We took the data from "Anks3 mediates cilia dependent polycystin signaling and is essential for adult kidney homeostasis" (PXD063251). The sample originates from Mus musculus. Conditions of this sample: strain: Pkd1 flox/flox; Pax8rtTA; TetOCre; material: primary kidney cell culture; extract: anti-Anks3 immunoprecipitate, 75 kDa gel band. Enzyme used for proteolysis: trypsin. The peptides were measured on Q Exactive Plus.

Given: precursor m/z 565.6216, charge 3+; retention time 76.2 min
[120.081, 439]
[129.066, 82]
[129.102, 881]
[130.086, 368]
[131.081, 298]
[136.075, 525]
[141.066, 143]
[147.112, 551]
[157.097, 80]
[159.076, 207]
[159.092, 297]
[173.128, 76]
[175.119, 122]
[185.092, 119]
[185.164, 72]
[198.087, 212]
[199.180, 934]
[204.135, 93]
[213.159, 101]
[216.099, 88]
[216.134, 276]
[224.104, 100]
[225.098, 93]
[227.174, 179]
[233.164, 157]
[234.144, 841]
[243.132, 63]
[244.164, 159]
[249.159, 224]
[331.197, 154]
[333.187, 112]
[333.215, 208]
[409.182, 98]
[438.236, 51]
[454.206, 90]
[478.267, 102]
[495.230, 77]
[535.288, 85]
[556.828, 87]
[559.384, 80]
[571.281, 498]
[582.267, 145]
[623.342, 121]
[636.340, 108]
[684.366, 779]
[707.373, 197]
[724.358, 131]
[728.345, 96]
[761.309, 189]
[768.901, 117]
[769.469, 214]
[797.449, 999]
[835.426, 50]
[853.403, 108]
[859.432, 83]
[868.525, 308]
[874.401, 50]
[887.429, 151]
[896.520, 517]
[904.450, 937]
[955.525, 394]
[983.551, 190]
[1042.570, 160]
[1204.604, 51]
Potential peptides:
#1 ASGAGATHSPPTDLVWK [90%]
PTMs: none; Elemental formula: C75H115N21O24; Calculated mass: 1693.8424 Da; Error: +0.3 ppm; Intensity explained: 25%; Cleavages seen: 6 of 16; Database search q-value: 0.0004; Source protein: Prelamin-A/C (Lmna, P48678); Species: Mus musculus; Precursor neutral mass: 1693.843 Da; Residues whose order the peaks leave open: A1-S2, A4-H8, P10-V15
Fragment assignments:
  147.112 y1
  333.187 y2
  955.525 y8
  478.267 y8²⁺
  1042.570 y9
  768.901 y15²⁺
  159.076 b2
  216.099 b3
  129.102 y1-H2O
  130.086 y1-NH3
  141.066 b2-H2O
  198.087 b3-H2O
  131.081 a2
  159.092 immonium W